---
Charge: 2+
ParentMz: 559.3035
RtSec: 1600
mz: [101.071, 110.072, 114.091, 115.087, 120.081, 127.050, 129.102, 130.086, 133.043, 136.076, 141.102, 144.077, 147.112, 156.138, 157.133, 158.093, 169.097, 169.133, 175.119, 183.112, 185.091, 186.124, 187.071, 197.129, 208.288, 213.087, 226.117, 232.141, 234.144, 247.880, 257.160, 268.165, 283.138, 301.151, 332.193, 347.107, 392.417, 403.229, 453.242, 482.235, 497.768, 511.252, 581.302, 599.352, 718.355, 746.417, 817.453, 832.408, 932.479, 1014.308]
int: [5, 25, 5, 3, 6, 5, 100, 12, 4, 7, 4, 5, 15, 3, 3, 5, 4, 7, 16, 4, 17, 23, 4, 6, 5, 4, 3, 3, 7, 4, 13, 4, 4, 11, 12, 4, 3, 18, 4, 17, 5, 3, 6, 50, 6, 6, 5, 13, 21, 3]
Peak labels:
m/z 147.112: y1 +K
m/z 332.193: y3 +GQ
m/z 403.229: y4 +A
m/z 599.352: y6 +PV
m/z 746.417: y7 +F
m/z 817.453: y8 +A
m/z 932.479: y9 +D
m/z 186.124: b2 +GK
m/z 301.151: b3 +D
m/z 129.102: y1-18
m/z 130.086: y1-17
m/z 257.160: y2-18
m/z 169.097: b2-17
m/z 283.138: b3-18
m/z 268.165: internal PVA
m/z 453.242: internal PVAGQ
m/z 101.071: imm. Q
m/z 120.081: imm. F
Likeliest peptide: GKDAFPVAGQK
Probability correct: 99%
Could also be: none in contention
PTMs: none | Formula: C50H80N14O15 | Theoretical neutral mass: 1116.5928 Da | Intensity explained: 60% | Cleavages seen: 7 of 10 | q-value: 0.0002 | Observed mass: 1116.592 Da | Order not fixed by the main ion series: G1-K2, P6-V7, G9-Q10

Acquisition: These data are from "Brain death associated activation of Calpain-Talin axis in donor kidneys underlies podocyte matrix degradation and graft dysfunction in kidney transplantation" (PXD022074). Sample source (organism): Homo sapiens. Recorded for this sample: run type: fraction series; material: kidney cortex biopsy, pooled; fraction: gel slice 13. Peptides were generated by digestion with trypsin. Spectra were acquired on Q Exactive HF.